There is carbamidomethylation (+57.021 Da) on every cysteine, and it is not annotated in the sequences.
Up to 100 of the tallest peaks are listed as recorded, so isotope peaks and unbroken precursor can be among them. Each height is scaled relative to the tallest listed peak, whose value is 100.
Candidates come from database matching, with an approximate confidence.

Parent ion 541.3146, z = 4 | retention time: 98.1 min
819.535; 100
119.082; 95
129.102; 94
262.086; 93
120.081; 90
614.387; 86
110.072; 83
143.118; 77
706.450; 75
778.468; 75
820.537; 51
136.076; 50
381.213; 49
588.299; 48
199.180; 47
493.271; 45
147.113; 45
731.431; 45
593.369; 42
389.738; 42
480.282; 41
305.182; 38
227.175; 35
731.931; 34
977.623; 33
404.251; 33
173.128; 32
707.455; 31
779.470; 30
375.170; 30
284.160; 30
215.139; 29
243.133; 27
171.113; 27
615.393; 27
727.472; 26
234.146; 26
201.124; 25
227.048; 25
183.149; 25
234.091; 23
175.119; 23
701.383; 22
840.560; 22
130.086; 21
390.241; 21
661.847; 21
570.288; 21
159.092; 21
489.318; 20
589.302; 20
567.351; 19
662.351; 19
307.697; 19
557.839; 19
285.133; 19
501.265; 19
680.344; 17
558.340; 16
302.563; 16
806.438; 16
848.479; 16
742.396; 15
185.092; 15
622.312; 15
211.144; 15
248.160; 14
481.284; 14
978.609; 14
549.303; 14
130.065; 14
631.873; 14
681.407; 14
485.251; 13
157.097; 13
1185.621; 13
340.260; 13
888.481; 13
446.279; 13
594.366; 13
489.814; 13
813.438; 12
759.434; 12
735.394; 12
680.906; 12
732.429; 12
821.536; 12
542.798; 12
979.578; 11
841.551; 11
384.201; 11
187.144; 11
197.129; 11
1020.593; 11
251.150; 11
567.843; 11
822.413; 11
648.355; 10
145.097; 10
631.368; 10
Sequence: KLSGDSLTVFHHILPLVGTK 99%
Calculated mass: 2161.2259 Da
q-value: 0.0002
Measured neutral mass: 2161.229 Da
Order taken from the database: K1-D5
Annotated peaks: 110.072 is imm H, 120.081 is imm F, 129.102 is y1-H2O, 130.086 is y1-NH3, 147.113 is y1, 248.160 is y2, 305.182 is y3, 307.697 is y6²⁺, 384.201 is int. VFH, 404.251 is y4, 485.251 is int. TVFH, 489.318 is y9²⁺, 501.265 is b5, 549.303 is b15³⁺, 557.839 is y10²⁺, 558.340 is y10²⁺ isotope, 570.288 is b6-H2O, 588.299 is b6, 589.302 is b6 isotope, 614.387 is y6, 615.393 is y6 isotope, 631.368 is y11²⁺, 631.873 is y11²⁺ isotope, 661.847 is b12²⁺, 662.351 is b12²⁺ isotope, 680.906 is y12²⁺, 681.407 is y12²⁺ isotope, 701.383 is b7, 727.472 is y7, 731.431 is y13²⁺, 731.931 is y13²⁺ isotope, 732.429 is y13²⁺ 2nd isotope, 840.560 is y8, 977.623 is y9, 1185.621 is b11

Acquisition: The sample analysed here came from Tenebrio molitor. The digestion used trypsin. The instrument in this experiment was Q Exactive HF; ions were fragmented by HCD.